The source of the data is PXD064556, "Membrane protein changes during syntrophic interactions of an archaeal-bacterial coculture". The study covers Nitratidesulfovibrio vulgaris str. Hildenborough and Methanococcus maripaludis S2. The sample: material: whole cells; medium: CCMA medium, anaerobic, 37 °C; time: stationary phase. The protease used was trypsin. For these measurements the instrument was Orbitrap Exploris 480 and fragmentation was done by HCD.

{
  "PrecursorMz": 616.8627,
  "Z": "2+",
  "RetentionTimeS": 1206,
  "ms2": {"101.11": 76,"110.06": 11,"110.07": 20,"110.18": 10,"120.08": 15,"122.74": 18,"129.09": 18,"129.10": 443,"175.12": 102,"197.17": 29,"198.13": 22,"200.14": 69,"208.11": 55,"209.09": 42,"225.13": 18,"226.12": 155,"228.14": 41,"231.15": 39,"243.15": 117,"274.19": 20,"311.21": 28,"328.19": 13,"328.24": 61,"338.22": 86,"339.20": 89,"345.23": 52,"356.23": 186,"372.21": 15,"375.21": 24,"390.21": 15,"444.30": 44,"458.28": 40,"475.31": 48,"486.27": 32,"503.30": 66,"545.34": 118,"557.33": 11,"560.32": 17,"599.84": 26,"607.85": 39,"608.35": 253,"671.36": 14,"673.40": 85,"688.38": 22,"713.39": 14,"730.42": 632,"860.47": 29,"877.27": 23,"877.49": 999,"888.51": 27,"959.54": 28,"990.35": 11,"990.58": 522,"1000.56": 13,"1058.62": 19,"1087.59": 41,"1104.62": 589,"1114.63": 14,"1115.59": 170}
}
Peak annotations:
101.11	a1
120.08	immonium F
175.12	y1
200.14	int NI-CO
225.13	b2-H2O
226.12	b2-NH3
228.14	int NI
243.15	b2
274.19	y2
328.24	a3
338.22	b3-H2O
339.20	b3-NH3
345.23	y3
356.23	b3
375.21	int NIF
444.30	y4
475.31	a4
486.27	b4-NH3
503.30	b4
545.34	y5
560.32	b5
607.85	parent-H2O²⁺
608.35	parent-NH3²⁺
671.36	b6-NH3
673.40	y6
688.38	b6
713.39	y7-NH3
730.42	y7
860.47	y8-NH3
877.49	y8
959.54	b9
990.58	y9
1087.59	y10-NH3
1104.62	y10
Proposed sequence: KNIFGQTVAVR
Posterior probability: 99%
Error: +5.8 ppm | Bonds covered: 10 of 10 | Source protein: Pyruvate:ferredoxin oxidoreductase (poR, Q726T1) | Organism: Nitratidesulfovibrio vulgaris | Residues the ladder does not order: none